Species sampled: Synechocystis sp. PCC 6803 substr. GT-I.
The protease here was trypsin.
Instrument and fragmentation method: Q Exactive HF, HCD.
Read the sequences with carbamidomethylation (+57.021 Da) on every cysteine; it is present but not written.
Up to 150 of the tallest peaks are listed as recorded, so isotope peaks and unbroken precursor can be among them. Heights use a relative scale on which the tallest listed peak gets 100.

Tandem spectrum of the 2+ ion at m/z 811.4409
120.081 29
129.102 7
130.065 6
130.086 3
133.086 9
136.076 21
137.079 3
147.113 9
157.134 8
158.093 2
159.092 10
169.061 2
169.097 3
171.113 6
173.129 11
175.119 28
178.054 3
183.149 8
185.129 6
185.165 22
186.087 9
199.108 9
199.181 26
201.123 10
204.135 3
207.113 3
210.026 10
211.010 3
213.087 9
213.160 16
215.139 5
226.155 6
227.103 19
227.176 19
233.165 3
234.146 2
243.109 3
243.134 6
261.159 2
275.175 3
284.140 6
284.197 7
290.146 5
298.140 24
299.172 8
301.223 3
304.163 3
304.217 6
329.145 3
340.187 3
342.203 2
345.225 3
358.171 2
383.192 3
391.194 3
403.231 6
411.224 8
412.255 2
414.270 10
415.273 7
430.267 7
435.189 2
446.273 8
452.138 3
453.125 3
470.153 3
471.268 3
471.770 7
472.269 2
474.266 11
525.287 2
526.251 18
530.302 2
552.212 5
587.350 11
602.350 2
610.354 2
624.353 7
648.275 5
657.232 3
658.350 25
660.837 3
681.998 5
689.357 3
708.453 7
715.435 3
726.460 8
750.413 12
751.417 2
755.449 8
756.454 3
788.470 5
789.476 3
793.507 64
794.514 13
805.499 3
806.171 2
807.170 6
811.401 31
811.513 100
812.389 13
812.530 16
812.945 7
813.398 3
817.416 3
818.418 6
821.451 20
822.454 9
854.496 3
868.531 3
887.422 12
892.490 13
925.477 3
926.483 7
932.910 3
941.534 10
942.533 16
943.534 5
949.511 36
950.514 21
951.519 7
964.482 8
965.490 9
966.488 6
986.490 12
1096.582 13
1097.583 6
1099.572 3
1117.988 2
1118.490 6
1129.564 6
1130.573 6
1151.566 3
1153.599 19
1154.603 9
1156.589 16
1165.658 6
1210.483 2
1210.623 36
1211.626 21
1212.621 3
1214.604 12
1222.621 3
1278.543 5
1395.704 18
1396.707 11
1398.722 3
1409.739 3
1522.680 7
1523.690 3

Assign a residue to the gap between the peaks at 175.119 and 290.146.
The observed gap, 115.027, agrees with the residue mass of aspartate (D), 115.027.

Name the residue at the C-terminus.
The residue is arginine (R).

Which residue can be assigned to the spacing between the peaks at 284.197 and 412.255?
Here the gap is 128.058, a match for glutamine (Q) with its residue mass of 128.059.

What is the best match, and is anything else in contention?
LLGQGGFGAAYLALDR (99%)

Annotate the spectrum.
mz,ion
120.081,immonium F
136.076,immonium Y
137.079,immonium Y+i
158.093,y1-NH3
175.119,y1
199.181,a2
227.176,b2
243.109,internal GQG
284.197,b3
290.146,y2
299.172,internal LGQ
403.231,y3
412.255,b4
474.266,y4
587.350,y5
660.837,y13-H2O(2+)
689.357,y14-H2O(2+)
750.413,y6
751.417,y6+i
821.451,y7
822.454,y7+i
892.490,y8
949.511,y9
950.514,y9+i
951.519,y9+2i
1096.582,y10
1097.583,y10+i
1153.599,y11
1154.603,y11+i
1210.623,y12
1211.626,y12+i
1212.621,y12+2i
1395.704,y14
1396.707,y14+i

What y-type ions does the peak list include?
y1, y2, y3, y4, y5, y6, y7, y8, y9, y10, y11, y12 and y14.

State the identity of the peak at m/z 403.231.
m/z 403.231 corresponds to y3, i.e. the last 3 residues (LDR), charge 1+.